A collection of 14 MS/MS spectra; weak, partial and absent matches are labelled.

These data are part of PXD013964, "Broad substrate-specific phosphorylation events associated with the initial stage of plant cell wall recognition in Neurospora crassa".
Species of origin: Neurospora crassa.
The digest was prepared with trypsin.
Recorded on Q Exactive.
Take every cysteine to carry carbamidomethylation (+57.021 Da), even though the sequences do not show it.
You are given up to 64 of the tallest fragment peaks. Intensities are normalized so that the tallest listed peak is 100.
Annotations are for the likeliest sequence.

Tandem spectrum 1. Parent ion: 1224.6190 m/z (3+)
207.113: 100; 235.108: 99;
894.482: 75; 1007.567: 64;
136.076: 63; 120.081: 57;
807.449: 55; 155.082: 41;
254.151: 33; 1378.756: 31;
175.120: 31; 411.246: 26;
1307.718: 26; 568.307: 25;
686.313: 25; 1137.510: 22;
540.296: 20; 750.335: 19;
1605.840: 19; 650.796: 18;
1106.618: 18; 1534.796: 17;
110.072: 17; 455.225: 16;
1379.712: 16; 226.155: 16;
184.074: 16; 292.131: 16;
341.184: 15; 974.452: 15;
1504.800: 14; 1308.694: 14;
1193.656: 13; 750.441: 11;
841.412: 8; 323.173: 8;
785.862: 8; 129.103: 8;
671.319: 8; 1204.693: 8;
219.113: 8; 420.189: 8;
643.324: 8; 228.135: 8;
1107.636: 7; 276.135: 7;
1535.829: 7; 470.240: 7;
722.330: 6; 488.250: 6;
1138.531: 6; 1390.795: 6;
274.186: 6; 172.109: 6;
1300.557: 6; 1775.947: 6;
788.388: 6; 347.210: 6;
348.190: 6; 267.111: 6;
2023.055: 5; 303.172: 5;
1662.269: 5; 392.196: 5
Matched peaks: 175.120 = y1 | 274.186 = y2 | 411.246 = y3 | 540.296 = y4 | 807.449 = y7 | 894.482 = y8 | 1007.567 = y9 | 1106.618 = y10 | 1193.656 = y11 | 1307.718 = y12 | 1378.756 = y13 | 1605.840 = y16 | 2023.055 = y21 | 235.108 = b2 | 348.190 = b3 | 207.113 = a2 | 155.082 = int PG | 219.113 = int AF | 228.135 = int NL | 254.151 = int PGV | 267.111 = int EH | 276.135 = int GAF | 341.184 = int PGVS | 455.225 = int PGVSN | 568.307 = int PGVSNL | 110.072 = immonium H | 120.081 = immonium F | 136.076 = immonium Y
Sequences that fit: {"SFIPGVSNLGYGEYYAAGAFAGVANSVISGPIEHVR at M+2": "50%", "SFIPGVSNLGYGEYYAAGAFAGVAN[Deamidated]SVISGPIEHVR at M+1": "35%"}
Protein's organism: Neurospora crassa
Observed mass: 3670.835 Da (M+2 peak)

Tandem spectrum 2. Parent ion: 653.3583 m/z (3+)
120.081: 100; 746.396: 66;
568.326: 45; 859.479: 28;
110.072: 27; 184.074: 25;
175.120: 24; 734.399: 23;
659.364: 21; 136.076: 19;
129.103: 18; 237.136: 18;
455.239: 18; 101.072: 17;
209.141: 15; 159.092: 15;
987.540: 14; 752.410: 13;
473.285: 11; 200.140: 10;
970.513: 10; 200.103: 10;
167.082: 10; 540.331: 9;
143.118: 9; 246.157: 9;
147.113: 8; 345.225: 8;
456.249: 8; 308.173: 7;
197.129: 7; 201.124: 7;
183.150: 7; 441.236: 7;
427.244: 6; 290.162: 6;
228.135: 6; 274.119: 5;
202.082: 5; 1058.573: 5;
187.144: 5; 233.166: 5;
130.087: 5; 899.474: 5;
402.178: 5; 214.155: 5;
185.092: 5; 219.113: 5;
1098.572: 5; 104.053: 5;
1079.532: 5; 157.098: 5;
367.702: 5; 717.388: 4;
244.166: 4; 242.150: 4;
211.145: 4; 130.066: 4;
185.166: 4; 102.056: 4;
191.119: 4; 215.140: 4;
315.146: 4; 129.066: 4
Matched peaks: 175.120 = y1 | 246.157 = y2 | 345.225 = y3 | 473.285 = y4 | 659.364 = y5 | 746.396 = y6 | 859.479 = y7 | 987.540 = y8 | 1058.573 = y9 | 237.136 = b2 | 308.173 = b3 | 455.239 = b4 | 568.326 = b5 | 752.410 = b7 | 899.474 = b8 | 970.513 = b9 | 1098.572 = b10 | 290.162 = b3-H2O | 734.399 = b7-H2O | 367.702 = b7-H2O 2+ | 441.236 = b8-H2O 2+ | 209.141 = a2 | 427.244 = a4 | 540.331 = a5 | 157.098 = int PS-CO | 167.082 = int PS-H2O | 183.150 = int LP-CO | 185.092 = int PS | 191.119 = int AF-CO | 200.103 = int AQ | 200.140 = int QV-CO | 201.124 = int IS | 211.145 = int LP | 214.155 = int QI-CO | 219.113 = int AF | 228.135 = int QV | 242.150 = int QI | 274.119 = int SW | 315.146 = int WQ | 402.178 = int SWQ | 101.072 = immonium Q | 110.072 = immonium H | 120.081 = immonium F | 159.092 = immonium W
Sequences that fit: {"HVAFLPSFAQISWQVAR at M+1": "99%"}
Chemical formula: C93H137N25O22
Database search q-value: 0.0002
Protein's organism: Neurospora crassa
Observed mass: 1957.053 Da (M+1 peak)
Order taken from the database: H1-V2, P6-S7

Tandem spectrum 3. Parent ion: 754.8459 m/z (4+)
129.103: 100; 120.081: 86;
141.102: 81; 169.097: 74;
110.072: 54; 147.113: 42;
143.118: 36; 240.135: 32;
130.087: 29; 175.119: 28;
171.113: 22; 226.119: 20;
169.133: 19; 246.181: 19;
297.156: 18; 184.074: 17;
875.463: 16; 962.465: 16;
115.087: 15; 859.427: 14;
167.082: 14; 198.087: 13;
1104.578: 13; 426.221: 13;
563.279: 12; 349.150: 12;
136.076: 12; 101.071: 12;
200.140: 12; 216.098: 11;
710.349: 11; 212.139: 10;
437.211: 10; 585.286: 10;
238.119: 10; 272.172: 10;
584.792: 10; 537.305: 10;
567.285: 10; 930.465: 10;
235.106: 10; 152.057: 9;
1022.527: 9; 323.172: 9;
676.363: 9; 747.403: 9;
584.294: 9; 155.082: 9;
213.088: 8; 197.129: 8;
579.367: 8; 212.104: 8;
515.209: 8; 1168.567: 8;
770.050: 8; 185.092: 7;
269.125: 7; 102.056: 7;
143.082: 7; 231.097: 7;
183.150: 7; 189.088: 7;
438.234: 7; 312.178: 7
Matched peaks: 175.119 = y1 | 312.178 = y2 | 426.221 = y3 | 563.279 = y4 | 676.363 = y5 | 747.403 = y6 | 875.463 = y8 | 438.234 = y8 2+ | 1022.527 = y9 | 710.349 = y13 2+ | 189.088 = b2 | 567.285 = y10-NH3 2+ | 515.209 = b5-H3PO4 | 101.071 = immonium Q | 102.056 = immonium E | 110.072 = immonium H | 120.081 = immonium F
Sequences that fit: {"TSNT[Phospho]EIPVGSLNSESGPDQFGAALHNHR at M+1": "25%", "TSNTEIPVGSLNS[Phospho]ESGPDQFGAALHNHR at M+1": "20%", "TSNTEIPVGS[Phospho]LNSESGPDQFGAALHNHR at M+1": "20%", "TSNTEIPVGSLNSES[Phospho]GPDQFGAALHNHR at M+1": "15%"}
Observed mass: 3015.354 Da (M+1 peak)

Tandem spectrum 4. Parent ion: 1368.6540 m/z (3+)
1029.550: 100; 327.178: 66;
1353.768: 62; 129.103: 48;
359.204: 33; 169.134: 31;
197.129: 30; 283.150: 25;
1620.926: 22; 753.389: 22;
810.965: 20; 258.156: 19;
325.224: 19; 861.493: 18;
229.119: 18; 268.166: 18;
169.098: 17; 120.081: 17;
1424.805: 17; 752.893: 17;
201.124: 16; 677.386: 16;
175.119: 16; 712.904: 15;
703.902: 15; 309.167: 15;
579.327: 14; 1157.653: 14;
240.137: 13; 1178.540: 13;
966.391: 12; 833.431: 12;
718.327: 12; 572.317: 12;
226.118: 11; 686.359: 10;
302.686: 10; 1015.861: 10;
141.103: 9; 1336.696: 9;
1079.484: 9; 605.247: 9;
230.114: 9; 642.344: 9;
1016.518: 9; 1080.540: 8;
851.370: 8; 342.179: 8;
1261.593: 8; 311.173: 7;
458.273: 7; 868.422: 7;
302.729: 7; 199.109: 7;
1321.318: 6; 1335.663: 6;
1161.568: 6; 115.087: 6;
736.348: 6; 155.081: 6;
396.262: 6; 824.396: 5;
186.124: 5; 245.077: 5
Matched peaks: 175.119 = y1 | 359.204 = y3 | 458.273 = y4 | 572.317 = y5 | 686.359 = y6 | 833.431 = y7 | 1029.550 = y9 | 1157.653 = y10 | 579.327 = y10 2+ | 1353.768 = y12 | 677.386 = y12 2+ | 1424.805 = y13 | 712.904 = y13 2+ | 1620.926 = y15 | 810.965 = y15 2+ | 861.493 = y16 2+ | 258.156 = b2 | 736.348 = b6 | 851.370 = b7 | 966.391 = b8 | 1079.484 = b9 | 1178.540 = b10 | 342.179 = y3-NH3 | 703.902 = y13-H2O 2+ | 1161.568 = y21-NH3 2+ | 327.178 = b3-H3PO4 | 605.247 = b5-H2O | 718.327 = b6-H2O | 753.389 = b7-H3PO4 | 868.422 = b8-H3PO4 | 1261.593 = b11-H2O | 1335.663 = precursor-H3PO4 3+ | 141.103 = int AP-CO | 169.098 = int AP | 169.134 = int PV-CO | 197.129 = int PV | 199.109 = int PT | 201.124 = int VT | 229.119 = int ID | 230.114 = int TQ | 245.077 = int ED | 268.166 = int PVA | 311.173 = int NVP | 325.224 = int PVK | 396.262 = int APVK | 120.081 = immonium F
Sequences that fit: {"RTS[Phospho]PTIDDIVTQLEDEEEDDTPVAPVKPVFNNVPSR at M+1": "90%"}
Chemical formula: C173H277N46O67P
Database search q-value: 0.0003
Protein's organism: Neurospora crassa
Observed mass: 4102.940 Da (M+1 peak)
Order taken from the database: R1-T2, S3-I6, T11-D20, P22-V23, P25-V26, P28-V29, P34-S35

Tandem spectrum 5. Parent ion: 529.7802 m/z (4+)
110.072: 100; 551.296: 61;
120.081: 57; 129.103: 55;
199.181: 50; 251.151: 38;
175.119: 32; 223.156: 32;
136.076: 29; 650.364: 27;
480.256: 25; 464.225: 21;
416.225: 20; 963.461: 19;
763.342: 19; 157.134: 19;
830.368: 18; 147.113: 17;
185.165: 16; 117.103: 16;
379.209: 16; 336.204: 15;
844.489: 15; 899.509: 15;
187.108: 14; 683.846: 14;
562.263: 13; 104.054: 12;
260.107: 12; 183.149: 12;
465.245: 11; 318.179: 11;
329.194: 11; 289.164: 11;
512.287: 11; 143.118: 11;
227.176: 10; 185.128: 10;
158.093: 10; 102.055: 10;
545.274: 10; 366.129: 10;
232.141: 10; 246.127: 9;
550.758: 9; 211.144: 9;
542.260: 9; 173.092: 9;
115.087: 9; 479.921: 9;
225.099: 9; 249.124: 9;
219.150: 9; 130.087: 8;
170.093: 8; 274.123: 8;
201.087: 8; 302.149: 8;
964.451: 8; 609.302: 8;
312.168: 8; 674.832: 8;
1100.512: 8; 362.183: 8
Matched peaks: 175.119 = y1 | 232.141 = y2 | 379.209 = y3 | 480.256 = y4 | 551.296 = y5 | 650.364 = y6 | 251.151 = b2 | 465.245 = b4 | 683.846 = b11 2+ | 158.093 = y1-NH3 | 362.183 = y3-NH3 | 674.832 = b11-H2O 2+ | 223.156 = a2 | 102.055 = immonium E | 110.072 = immonium H | 120.081 = immonium F
Sequences that fit: {"HLVDREFPEKDVVATFGR at M+1": "99%"}
Chemical formula: C95H147N27O28
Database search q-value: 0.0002
Protein's organism: Neurospora crassa
Observed mass: 2115.092 Da (M+1 peak)
Order taken from the database: H1-L2, V3-D4, R5-D11

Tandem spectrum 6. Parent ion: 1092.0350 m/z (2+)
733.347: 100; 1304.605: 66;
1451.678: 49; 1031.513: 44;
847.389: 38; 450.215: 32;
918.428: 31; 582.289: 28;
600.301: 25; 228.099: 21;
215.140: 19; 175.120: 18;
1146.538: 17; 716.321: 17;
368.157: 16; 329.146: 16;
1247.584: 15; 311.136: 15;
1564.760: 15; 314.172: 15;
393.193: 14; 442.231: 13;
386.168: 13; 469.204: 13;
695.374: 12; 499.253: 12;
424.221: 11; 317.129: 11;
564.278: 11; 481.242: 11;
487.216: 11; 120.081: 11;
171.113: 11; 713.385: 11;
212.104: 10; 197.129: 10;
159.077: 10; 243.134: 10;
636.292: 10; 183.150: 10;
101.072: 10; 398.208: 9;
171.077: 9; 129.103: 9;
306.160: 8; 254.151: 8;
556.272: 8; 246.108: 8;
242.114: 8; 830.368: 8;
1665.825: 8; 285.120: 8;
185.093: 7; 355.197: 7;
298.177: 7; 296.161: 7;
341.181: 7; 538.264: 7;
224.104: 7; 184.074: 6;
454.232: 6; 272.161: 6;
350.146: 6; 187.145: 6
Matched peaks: 175.120 = y1 | 306.160 = y2 | 393.193 = y3 | 450.215 = y4 | 636.292 = y5 | 733.347 = y6 | 847.389 = y7 | 918.428 = y8 | 1031.513 = y9 | 1146.538 = y10 | 1247.584 = y11 | 1304.605 = y12 | 1451.678 = y13 | 1564.760 = y14 | 171.113 = b2 | 272.161 = b3 | 716.321 = y6-NH3 | 830.368 = y7-NH3 | 254.151 = b3-H2O | 341.181 = b4-H2O | 398.208 = b5-H2O | 499.253 = b6-H2O | 600.301 = b7-H2O | 713.385 = b8-H2O | 159.077 = int GT | 187.145 = int TL-CO | 197.129 = int TL-H2O | 212.104 = int NP | 215.140 = int TL | 228.099 = int GTS-H2O | 246.108 = int GTS | 120.081 = immonium F
Sequences that fit: {"IGTSGTTLFGTDLANPWGSMR at M+1": "99%"}
Chemical formula: C95H148N26O31S
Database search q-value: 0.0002
Protein's organism: Neurospora crassa
Observed mass: 2182.055 Da (M+1 peak)
Order taken from the database: I1-G2, S4-T7

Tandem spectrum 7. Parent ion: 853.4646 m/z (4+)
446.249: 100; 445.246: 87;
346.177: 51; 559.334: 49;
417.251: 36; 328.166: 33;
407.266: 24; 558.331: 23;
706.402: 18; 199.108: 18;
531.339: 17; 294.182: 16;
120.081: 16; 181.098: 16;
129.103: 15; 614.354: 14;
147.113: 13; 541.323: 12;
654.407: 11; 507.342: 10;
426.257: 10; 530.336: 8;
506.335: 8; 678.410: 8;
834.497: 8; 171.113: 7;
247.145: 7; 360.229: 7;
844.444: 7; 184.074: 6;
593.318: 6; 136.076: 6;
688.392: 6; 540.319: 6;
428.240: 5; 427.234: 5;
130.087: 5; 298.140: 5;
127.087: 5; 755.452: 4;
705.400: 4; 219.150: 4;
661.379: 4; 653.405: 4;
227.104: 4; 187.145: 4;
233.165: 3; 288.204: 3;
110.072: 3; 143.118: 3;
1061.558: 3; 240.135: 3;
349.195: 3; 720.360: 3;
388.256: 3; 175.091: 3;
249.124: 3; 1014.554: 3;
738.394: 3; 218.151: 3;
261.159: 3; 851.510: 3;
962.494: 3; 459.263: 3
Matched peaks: 147.113 = y1 | 218.151 = y2 | 388.256 = y4 | 614.354 = y6 | 844.444 = y8 | 1014.554 = y10 | 962.494 = b8 | 1061.558 = b9 | 129.103 = y1-H2O | 130.087 = y1-NH3 | 187.145 = a2 | 110.072 = immonium H | 120.081 = immonium F | 136.076 = immonium Y
Sequences that fit: {"TLKLNYDNVPSVVFAHPEIGSIGLTEPEAVAK at M+2": "85%"}
Chemical formula: C155H246N38O48
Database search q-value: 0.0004
Protein's organism: Neurospora crassa
Observed mass: 3409.829 Da (M+2 peak)
Order taken from the database: T1-N8, P10-I22, G23-L24, T25-E26, P27-E28, A29-V30

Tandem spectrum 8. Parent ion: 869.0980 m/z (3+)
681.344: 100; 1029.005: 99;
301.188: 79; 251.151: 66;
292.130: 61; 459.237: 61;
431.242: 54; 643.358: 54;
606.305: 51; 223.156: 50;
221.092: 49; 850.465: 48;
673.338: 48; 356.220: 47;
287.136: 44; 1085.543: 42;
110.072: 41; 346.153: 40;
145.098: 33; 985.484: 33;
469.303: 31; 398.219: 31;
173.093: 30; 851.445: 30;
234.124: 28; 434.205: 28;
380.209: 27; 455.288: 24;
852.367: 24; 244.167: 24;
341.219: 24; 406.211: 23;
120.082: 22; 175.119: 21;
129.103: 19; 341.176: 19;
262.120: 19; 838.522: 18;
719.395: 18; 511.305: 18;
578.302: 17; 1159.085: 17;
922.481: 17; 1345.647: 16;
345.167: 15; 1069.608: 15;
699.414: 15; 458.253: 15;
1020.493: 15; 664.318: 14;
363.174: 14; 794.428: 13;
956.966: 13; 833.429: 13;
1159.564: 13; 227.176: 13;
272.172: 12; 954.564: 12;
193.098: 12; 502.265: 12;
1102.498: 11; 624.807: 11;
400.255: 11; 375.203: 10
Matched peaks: 175.119 = y1 | 681.344 = y6 | 341.176 = y6 2+ | 794.428 = y7 | 922.481 = y9 | 956.966 = y19 2+ | 985.484 = y20 2+ | 1029.005 = y21 2+ | 1085.543 = y22 2+ | 1159.085 = y23 2+ | 173.093 = b2 | 287.136 = b3 | 434.205 = b4 | 664.318 = y6-NH3 | 1020.493 = y21-NH3 2+ | 673.338 = b7-H2O | 145.098 = a2 | 406.211 = a4 | 262.120 = int GGF | 375.203 = int NFL | 110.072 = immonium H | 120.082 = immonium F
Sequences that fit: {"TANFLSGSSRPQSSGGFGAIPTNHGR at M+2": "90%"}
Chemical formula: C110H171N37O37
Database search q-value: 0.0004
Protein's organism: Neurospora crassa
Observed mass: 2604.272 Da (M+2 peak)
Order taken from the database: T1-A2, S8-F17, G18-A19, P21-G25

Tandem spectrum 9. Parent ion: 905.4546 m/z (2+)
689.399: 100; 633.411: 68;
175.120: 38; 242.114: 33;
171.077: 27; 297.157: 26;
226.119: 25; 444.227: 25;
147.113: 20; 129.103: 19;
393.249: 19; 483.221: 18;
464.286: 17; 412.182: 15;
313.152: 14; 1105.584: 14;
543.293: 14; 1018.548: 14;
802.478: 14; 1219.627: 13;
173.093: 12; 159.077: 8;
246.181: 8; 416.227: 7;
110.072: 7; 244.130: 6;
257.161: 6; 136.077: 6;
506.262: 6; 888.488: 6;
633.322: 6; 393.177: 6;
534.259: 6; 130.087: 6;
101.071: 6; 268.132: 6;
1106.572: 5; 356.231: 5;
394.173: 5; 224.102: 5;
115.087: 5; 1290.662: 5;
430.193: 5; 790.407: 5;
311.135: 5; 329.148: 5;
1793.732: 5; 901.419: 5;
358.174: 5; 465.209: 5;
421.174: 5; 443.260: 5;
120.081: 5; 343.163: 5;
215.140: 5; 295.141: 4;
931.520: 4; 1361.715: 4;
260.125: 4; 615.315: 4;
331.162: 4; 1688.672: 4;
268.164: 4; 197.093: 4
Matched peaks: 147.113 = y1 | 246.181 = y2 | 393.249 = y3 | 464.286 = y4 | 689.399 = y6 | 802.478 = y7 | 931.520 = y8 | 1018.548 = y9 | 1105.584 = y10 | 1219.627 = y11 | 1290.662 = y12 | 1361.715 = y13 | 159.077 = b2 | 260.125 = b3 | 129.103 = y1-H2O | 130.087 = y1-NH3 | 242.114 = b3-H2O | 329.148 = b4-H2O | 430.193 = b5-H2O | 226.119 = int TAA-H2O | 244.130 = int TAA | 297.157 = int PQA | 331.162 = int STAA | 358.174 = int TAAN | 444.227 = int PQAF | 543.293 = int PQAFV | 101.071 = immonium Q | 120.081 = immonium F
Sequences that fit: {"ASTSTAANSSELPQAFVK at M+1": "99%"}
Chemical formula: C77H125N21O29
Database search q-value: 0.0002
Protein's organism: Neurospora crassa
Observed mass: 1808.895 Da (M+1 peak)
Order taken from the database: A1-S2, S4-T5, P13-Q14

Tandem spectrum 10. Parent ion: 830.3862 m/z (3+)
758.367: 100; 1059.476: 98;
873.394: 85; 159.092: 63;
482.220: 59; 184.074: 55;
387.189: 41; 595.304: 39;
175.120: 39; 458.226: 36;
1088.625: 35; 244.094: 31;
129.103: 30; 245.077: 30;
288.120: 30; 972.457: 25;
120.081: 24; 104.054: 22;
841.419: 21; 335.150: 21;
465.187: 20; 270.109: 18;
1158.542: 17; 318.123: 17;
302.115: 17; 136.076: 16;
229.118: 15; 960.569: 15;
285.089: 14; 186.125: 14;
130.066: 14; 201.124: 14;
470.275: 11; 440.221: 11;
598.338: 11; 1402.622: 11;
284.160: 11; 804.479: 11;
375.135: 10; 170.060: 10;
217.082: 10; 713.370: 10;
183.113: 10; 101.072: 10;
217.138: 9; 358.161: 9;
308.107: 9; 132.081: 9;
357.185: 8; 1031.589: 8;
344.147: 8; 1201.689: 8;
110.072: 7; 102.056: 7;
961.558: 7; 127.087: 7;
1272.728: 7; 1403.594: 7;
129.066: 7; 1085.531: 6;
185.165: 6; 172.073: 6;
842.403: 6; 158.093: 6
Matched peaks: 175.120 = y1 | 335.150 = y2 | 482.220 = y3 | 595.304 = y4 | 758.367 = y5 | 873.394 = y6 | 1059.476 = y7 | 1158.542 = y8 | 1402.622 = y10 | 186.125 = b2 | 357.185 = b4 | 470.275 = b5 | 598.338 = b7 | 713.370 = b8 | 841.419 = b9 | 972.457 = b10 | 1085.531 = b11 | 158.093 = y1-NH3 | 318.123 = y2-NH3 | 465.187 = y3-NH3 | 129.066 = int GA | 172.073 = int GN | 201.124 = int ID-CO | 217.082 = int DE-CO | 229.118 = int ID | 244.094 = int DQ | 245.077 = int DE | 302.115 = int WD | 308.107 = int FC | 344.147 = int DEV | 358.161 = int IDE | 375.135 = int DQM | 101.072 = immonium Q | 102.056 = immonium E | 104.054 = immonium M | 120.081 = immonium F | 136.076 = immonium Y | 159.092 = immonium W
Sequences that fit: {"GKGNIGADQMIDEVWDYIFCR at M+2": "99%"}
Chemical formula: C109H163N29O34S2
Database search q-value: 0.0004
Protein's organism: Neurospora crassa
Observed mass: 2488.137 Da (M+2 peak)
Order taken from the database: G1-K2, G3-N4, G6-A7, D12-E13

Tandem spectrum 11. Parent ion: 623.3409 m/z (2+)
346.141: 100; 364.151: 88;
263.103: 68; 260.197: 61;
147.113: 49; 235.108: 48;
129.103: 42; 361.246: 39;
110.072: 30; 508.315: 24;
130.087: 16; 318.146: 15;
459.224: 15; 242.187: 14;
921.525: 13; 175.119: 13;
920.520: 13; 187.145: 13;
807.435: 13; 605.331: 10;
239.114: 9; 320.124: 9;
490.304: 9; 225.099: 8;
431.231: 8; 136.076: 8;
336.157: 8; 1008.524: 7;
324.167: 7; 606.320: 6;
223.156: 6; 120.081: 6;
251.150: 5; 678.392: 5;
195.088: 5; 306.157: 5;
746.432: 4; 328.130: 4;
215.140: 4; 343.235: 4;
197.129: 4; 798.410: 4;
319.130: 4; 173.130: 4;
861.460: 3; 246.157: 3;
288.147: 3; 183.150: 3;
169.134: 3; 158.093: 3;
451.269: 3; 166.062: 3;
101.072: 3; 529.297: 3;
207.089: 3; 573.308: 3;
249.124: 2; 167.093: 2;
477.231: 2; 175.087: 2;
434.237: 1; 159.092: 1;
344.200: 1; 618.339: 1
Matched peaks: 175.119 = y1 | 451.269 = y3 | 678.392 = y5 | 807.435 = y6 | 920.520 = y7 | 529.297 = y8 2+ | 324.167 = b3 | 158.093 = y1-NH3 | 434.237 = y3-NH3 | 306.157 = b3-H2O | 101.072 = immonium Q | 110.072 = immonium H | 136.076 = immonium Y | 921.525 = y7 isotope
Sequences that fit: {"VSHLEQVYIR at M+2": "85%"}
Chemical formula: C56H90N16O16
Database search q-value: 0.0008
Protein's organism: Neurospora crassa
Observed mass: 1244.667 Da (M+2 peak)
Order taken from the database: V1-S2, Q6-V7, Y8-I9

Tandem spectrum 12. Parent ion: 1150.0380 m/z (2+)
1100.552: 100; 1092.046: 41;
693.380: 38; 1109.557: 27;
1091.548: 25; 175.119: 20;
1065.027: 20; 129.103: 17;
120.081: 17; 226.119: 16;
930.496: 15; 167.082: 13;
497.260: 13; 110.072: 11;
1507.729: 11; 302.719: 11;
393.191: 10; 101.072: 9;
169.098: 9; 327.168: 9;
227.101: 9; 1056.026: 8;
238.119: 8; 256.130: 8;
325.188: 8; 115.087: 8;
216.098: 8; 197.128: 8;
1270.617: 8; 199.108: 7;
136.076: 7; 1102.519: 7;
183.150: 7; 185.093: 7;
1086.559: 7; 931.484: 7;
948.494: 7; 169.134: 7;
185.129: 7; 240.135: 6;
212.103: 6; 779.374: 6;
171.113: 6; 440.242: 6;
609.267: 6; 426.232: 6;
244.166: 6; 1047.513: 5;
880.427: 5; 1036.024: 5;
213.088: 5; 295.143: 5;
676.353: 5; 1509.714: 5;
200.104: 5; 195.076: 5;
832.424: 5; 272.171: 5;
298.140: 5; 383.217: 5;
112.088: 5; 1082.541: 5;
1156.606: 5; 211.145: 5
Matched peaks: 383.217 = y3 | 440.242 = y4 | 497.260 = y5 | 693.380 = y7 | 1270.617 = b11 | 676.353 = y7-NH3 | 930.496 = y10-H3PO4 | 1036.024 = y20-H3PO4 2+ | 298.140 = b3-H2O | 1507.729 = b14-H3PO4 | 1056.026 = b20-H3PO4 2+ | 1100.552 = precursor-H3PO4 2+ | 110.072 = immonium H | 112.088 = immonium R-NH3 | 120.081 = immonium F | 136.076 = immonium Y
Sequences that fit: {"ESVSFYNTVSRPAS[Phospho]PVGGHRA at M+1": "75%", "ESVS[Phospho]FYNTVSRPASPVGGHRA at M+1": "5%"}
Observed mass: 2298.061 Da (M+1 peak)

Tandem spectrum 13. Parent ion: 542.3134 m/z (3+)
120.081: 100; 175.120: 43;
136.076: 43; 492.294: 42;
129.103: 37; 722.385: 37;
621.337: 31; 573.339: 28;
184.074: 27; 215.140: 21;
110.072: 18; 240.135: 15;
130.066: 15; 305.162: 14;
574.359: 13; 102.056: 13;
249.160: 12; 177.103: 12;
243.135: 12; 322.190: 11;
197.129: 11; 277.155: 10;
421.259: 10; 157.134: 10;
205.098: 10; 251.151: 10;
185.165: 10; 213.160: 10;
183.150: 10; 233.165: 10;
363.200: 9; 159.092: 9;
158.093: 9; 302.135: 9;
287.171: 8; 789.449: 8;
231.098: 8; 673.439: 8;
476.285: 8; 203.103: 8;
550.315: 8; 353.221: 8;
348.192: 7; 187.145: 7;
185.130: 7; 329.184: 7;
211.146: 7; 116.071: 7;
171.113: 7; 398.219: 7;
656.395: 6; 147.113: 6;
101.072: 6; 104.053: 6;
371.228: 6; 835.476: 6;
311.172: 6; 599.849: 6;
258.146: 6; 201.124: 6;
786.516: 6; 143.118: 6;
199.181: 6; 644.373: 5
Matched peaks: 175.120 = y1 | 322.190 = y2 | 421.259 = y3 | 492.294 = y4 | 621.337 = y5 | 311.172 = y5 2+ | 722.385 = y6 | 835.476 = y7 | 258.146 = b2 | 371.228 = b3 | 789.449 = b7 | 158.093 = y1-NH3 | 305.162 = y2-NH3 | 240.135 = b2-H2O | 353.221 = b3-H2O | 102.056 = a1 | 143.118 = int AV-CO | 157.134 = int LA-CO | 171.113 = int AV | 185.130 = int LA | 187.145 = int LT-CO | 197.129 = int LT-H2O | 203.103 = int TE-CO | 215.140 = int LT | 231.098 = int TE | 249.160 = int IY-CO | 277.155 = int IY | 302.135 = int TEA | 348.192 = int YLA | 120.081 = immonium F | 136.076 = immonium Y
Sequences that fit: {"EKIYLAALTEAVFR at M+1": "99%"}
Chemical formula: C76H122N18O21
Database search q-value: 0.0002
Protein's organism: Neurospora crassa
Observed mass: 1623.918 Da (M+1 peak)
Order taken from the database: E1-K2, Y4-A7

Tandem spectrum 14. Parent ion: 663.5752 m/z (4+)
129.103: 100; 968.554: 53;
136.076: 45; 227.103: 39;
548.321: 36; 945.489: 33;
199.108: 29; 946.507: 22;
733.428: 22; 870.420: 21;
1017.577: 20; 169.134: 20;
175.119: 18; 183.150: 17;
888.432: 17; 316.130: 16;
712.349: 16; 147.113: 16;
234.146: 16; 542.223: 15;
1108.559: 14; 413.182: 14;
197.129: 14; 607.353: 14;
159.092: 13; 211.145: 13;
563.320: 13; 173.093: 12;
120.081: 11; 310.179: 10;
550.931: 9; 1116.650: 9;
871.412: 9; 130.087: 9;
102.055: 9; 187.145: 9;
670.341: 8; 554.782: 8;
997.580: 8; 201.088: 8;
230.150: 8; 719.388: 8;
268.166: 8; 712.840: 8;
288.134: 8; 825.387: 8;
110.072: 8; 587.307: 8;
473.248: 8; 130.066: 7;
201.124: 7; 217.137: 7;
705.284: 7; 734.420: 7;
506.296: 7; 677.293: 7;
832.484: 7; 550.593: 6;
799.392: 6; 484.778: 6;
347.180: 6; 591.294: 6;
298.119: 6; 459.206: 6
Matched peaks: 147.113 = y1 | 234.146 = y2 | 591.294 = y5 | 719.388 = y6 | 945.489 = y8 | 473.248 = y8 2+ | 1108.559 = y9 | 554.782 = y9 2+ | 712.349 = y11 2+ | 825.387 = y13 2+ | 550.593 = y13 3+ | 201.088 = b2 | 888.432 = b8 | 129.103 = y1-H2O | 130.087 = y1-NH3 | 870.420 = b8-H2O | 871.412 = b8-NH3 | 173.093 = a2 | 413.182 = int PEW | 459.206 = int LDET | 542.223 = int PEWE | 705.284 = int PEWEY | 102.055 = immonium E | 136.076 = immonium Y | 159.092 = immonium W | 550.931 = y13 3+ isotope
Sequences that fit: {"AETKLDETIPEWEYPEKEEVSK at M+1": "90%"}
Chemical formula: C118H180N26O43
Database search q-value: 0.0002
Protein's organism: Neurospora crassa
Observed mass: 2650.272 Da (M+1 peak)
Order taken from the database: A1-E2, T3-T8, P10-E11, W12-E13, P15-E16, E18-V20